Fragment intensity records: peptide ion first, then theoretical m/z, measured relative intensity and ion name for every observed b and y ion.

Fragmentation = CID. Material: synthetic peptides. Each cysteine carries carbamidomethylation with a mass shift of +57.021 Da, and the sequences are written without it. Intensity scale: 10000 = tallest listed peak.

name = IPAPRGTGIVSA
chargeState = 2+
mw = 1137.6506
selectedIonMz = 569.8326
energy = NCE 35
m/z,rel_int,ion
177.087,1100,y2
211.144,500,b2
276.155,700,y3
282.181,500,b3
375.716,800,b8++
429.246,200,y9++
432.259,1100,b9++
446.261,200,y5
464.764,400,y10++
481.793,5000,b10++
513.291,10000,y11++
525.309,2600,b11++
535.335,400,b5
547.309,200,y6
693.404,200,b7
750.426,800,b8
857.484,2000,y9
863.510,3301,b9
928.521,1500,y10
962.578,4800,b10
1025.574,500,y11
$$$$

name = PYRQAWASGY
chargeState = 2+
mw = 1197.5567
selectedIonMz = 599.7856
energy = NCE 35
m/z,rel_int,ion
182.081,1801,y1
239.103,2000,y2
261.123,500,b2
308.664,100,b5++
326.135,2100,y3
397.172,1801,y4
401.703,1801,b6++
417.224,1400,b3
437.222,1899,b7++
469.728,400,y8++
480.738,4800,b8++
509.249,5298,b9++
545.283,2900,b4
551.259,300,y9++
583.251,2700,y5
616.320,4800,b5
654.288,400,y6
782.347,1100,y7
802.399,9102,b6
873.437,10000,b7
938.448,1500,y8
960.469,1899,b8
1017.490,1600,b9
1101.511,500,y9
$$$$

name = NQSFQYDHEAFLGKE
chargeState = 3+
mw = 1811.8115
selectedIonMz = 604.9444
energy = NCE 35
m/z,rel_int,ion
243.109,600,b2
333.177,200,y3
446.261,200,y4
465.738,300,y8++
523.251,300,y9++
593.329,3999,y5
664.366,100,y6
668.812,500,y11++
742.346,2100,y12++
785.862,10000,y13++
833.386,200,b14++
$$$$

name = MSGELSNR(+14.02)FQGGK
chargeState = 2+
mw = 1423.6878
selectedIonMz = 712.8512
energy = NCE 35
m/z,rel_int,ion
219.080,300,b2
261.156,3000,y3
276.101,500,b3
389.214,700,y4
405.144,1200,b4
445.213,500,b8++
454.241,1200,y8++
510.783,5898,y9++
518.228,900,b5
536.283,2900,y5
575.304,2100,y10++
582.777,700,b10++
603.815,7202,y11++
605.260,600,b6
611.288,500,b11++
639.798,2100,b12++
647.331,9302,y12++
706.399,1200,y6
719.303,300,b7
820.442,3000,y7
889.420,4299,b8
907.474,10000,y8
1020.559,4500,y9
1036.488,3201,b9
1149.601,900,y10
1164.547,7598,b10
1206.623,1600,y11
1221.568,1899,b11
1278.590,3000,b12
1293.655,300,y12
$$$$

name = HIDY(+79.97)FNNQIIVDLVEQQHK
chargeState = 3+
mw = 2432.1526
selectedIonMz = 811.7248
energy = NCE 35
m/z,rel_int,ion
251.150,1200,b2
270.648,100,y4++
284.172,300,y2
305.107,200,b4++
366.177,500,b3
384.704,500,y6++
412.230,1000,y3
435.663,500,b6++
441.246,1200,y7++
492.684,2500,b7++
498.759,700,y8++
540.289,600,y4
548.293,4299,y9++
556.714,3799,b8++
604.835,2200,y10++
609.207,4099,b4
613.255,5200,b9++
661.377,3301,y11++
669.331,5801,y5
719.332,3101,b11++
725.407,1600,y12++
756.275,4399,b5
768.400,7202,y6
776.845,3799,b12++
782.428,3601,y13++
833.387,1500,b13++
839.450,1200,y14++
870.318,2400,b6
881.484,2500,y7
882.921,2500,b14++
912.984,1700,y15++
947.443,1100,b15++
984.361,1300,b7
996.511,6299,y8
1034.499,2000,y16++
1075.501,900,b17++
1092.012,10000,y17++
1095.579,6201,y9
1112.420,3101,b8
1144.031,1801,b18++
1148.554,2700,y18++
1208.663,5801,y10
1225.504,3301,b9
1321.747,1000,y11
1338.588,1600,b10
1437.656,1300,b11
1552.683,800,b12
1764.836,400,b14
$$$$